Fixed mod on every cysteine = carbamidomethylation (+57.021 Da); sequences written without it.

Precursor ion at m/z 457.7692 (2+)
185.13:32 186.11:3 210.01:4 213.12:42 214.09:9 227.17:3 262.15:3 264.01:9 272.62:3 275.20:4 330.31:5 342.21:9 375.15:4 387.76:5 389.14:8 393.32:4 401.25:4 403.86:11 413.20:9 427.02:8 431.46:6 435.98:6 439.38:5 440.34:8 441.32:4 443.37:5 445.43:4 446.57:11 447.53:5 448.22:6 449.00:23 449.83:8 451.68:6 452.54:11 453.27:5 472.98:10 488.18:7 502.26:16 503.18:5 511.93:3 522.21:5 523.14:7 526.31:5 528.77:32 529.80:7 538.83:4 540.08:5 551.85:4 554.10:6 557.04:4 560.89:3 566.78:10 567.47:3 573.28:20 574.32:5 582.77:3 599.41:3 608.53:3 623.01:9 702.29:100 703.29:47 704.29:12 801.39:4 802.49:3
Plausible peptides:
1. IVEALNAGK - 0.99
Formula: C40H71N11O13 | Calculated mass: 913.5233 Da
Annotation: 185.13 a2+ | 213.12 b2+ | 275.20 y3+ | 342.21 b3+ | 389.14 y4+ | 413.20 b4+ | 449.00 p-H2O++ | 502.26 y5+ | 503.18 y5+ M+1 | 526.31 b5+ | 573.28 y6+ | 574.32 y6+ M+1 | 702.29 y7+ | 703.29 y7+ M+1 | 801.39 y8+

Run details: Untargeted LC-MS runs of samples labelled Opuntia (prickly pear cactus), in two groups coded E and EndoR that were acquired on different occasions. Protease: trypsin. Fragmentation by CID. Fragment masses are of low resolution, good to about 0.5 m/z.